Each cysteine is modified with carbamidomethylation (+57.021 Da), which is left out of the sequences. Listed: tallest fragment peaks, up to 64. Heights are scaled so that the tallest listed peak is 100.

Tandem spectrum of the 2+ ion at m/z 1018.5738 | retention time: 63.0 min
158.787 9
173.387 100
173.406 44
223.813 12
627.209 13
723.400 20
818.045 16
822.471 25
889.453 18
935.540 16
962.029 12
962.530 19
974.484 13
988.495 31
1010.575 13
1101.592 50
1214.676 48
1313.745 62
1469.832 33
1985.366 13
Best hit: LPVEQGVVILVDDVIQSGR, highly likely
Mods: none; Precursor mass error: +0.8 ppm; Intensity explained: 56%; Cleavages seen: 6 of 18; Protein: Bifunctional protein PyrR (pyrR, A0A0D8FSU6); Protein's organism: Ferrimicrobium acidiphilum; Observed mass: 2035.133 Da
Explained peaks: 723.400: b_7, 822.471: b_8, 935.540: b_9, 962.029: y_18 2+, 962.530: y_18 2+ isotope, 988.495: y_9, 1101.592: y_10, 1214.676: y_11, 1313.745: y_12, 1469.832: y_14

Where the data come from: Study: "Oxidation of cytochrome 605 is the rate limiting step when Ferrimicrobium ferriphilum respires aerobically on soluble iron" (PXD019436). The biological source of the sample is Ferrimicrobium acidiphilum DSM 19497. Sample conditions: run type: fraction series; strain: DSM 19497; material: cells; fraction: basic reverse phase fraction 12. Peptides were produced with trypsin as the protease. The spectra come from Orbitrap Fusion, and fragmentation was by HCD.